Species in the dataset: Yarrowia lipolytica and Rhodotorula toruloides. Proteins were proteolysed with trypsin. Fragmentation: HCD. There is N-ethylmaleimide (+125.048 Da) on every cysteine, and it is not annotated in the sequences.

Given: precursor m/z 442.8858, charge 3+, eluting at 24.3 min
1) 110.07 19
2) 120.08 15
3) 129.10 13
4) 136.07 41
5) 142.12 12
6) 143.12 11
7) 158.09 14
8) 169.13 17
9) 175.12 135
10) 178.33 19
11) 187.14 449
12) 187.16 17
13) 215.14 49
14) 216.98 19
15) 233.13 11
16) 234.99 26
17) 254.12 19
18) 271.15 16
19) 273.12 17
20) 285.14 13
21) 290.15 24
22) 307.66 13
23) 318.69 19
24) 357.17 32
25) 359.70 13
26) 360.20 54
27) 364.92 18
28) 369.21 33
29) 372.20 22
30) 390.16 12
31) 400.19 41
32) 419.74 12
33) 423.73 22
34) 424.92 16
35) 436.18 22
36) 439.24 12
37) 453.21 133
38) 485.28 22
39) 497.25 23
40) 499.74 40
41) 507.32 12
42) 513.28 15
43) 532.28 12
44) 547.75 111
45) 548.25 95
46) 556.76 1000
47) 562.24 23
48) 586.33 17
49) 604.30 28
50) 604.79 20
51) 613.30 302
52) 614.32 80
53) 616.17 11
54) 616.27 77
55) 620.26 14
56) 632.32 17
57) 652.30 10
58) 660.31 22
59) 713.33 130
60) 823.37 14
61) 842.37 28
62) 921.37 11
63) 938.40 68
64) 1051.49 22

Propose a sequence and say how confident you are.
- TLNREPYYDR: confident, 99%

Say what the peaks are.
175.12 -> y1, 290.15 -> y2, 453.21 -> y3, 616.27 -> y4, 713.33 -> y5, 357.17 -> y5++, 842.37 -> y6, 499.74 -> y7++, 556.76 -> y8++, 613.30 -> y9++, 215.14 -> b2, 485.28 -> b4, 614.32 -> b5, 307.66 -> b5++, 158.09 -> y1-NH3, 273.12 -> y2-NH3, 436.18 -> y3-NH3, 547.75 -> y8-H2O++, 548.25 -> y8-NH3++, 604.30 -> y9-H2O++, 604.79 -> y9-NH3++, 187.14 -> a2, 586.33 -> a5, 271.15 -> internal-NR, 390.16 -> internal-EPY, 400.19 -> internal-NRE, 497.25 -> internal-NREP, 513.28 -> internal-LNRE, 136.07 -> immonium Y

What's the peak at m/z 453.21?
That's y3 at m/z 453.21, in other words the last 3 residues (YDR), charge 1+.

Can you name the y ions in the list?
y1, y2, y3, y4, y5, y6, y7, y8 and y9.

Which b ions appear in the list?
b2, b4 and b5.

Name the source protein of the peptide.
Amino-acid acetyltransferase, mitochondrial (FGENESH: predicted gene_8.498, A0A0K3CJG3, Rhodotorula toruloides), residues 506 to 515 (shared; other genes: 2).